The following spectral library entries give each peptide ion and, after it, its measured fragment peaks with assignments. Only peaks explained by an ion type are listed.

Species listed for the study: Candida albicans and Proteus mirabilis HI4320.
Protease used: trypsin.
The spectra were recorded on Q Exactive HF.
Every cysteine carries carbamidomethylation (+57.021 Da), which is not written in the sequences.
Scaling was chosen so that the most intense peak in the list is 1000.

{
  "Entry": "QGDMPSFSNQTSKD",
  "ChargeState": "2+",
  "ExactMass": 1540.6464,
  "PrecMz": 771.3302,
  "msms": [[120.081, 110, "immonium F"], [157.097, 126, "int. PS-28"], [167.082, 121, "int. PS-18"], [168.077, 122, "b2-18"], [169.061, 182, "b2-17"], [185.091, 133, "int. PS"], [186.087, 200, "b2"], [216.134, 225, "int. SK"], [243.109, 82, "int. NQ"], [262.140, 266, "y2"], [283.103, 756, "b3-18"], [284.086, 613, "b3-17"], [301.114, 1000, "b3"], [314.152, 84, "int. PSF-18"], [330.140, 72, "int. SNQ"], [332.159, 66, "int. PSF"], [349.173, 146, "y3"], [414.143, 204, "b4-18"], [415.128, 94, "b4-17"], [450.219, 180, "y4"], [533.235, 120, "int. PSFSN"], [561.250, 102, "y5-17"], [578.277, 91, "y5"], [661.289, 105, "int. PSFSNQ"], [692.327, 109, "y6"], [762.330, 99, "prec-18(2+)"], [779.353, 186, "y7"], [926.424, 149, "y8"], [1013.454, 162, "y9"], [1092.493, 74, "y10-18"], [1110.507, 364, "y10"]]
}
Assignment confidence: confident

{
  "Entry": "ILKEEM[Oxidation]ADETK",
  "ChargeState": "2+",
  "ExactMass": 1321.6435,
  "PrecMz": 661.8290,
  "msms": [[129.102, 1000, "y1-18"], [130.086, 134, "y1-17"], [147.113, 187, "y1"], [199.180, 370, "a2"], [227.175, 59, "b2"], [230.151, 54, "y2-18"], [248.160, 248, "y2"], [359.192, 122, "y3-18"], [371.229, 25, "int. LKE"], [377.202, 70, "y3"], [484.313, 54, "b4"], [492.230, 69, "y4"], [548.740, 32, "y9(2+)"], [563.266, 74, "y5"], [646.306, 91, "y6-64"], [710.305, 48, "y6"], [775.346, 89, "y7-64"], [839.340, 76, "y7"], [904.389, 187, "y8-64"], [950.379, 28, "y8-18"], [968.385, 140, "y8"], [1032.483, 114, "y9-64"], [1096.475, 74, "y9"]]
}
Assignment confidence: confident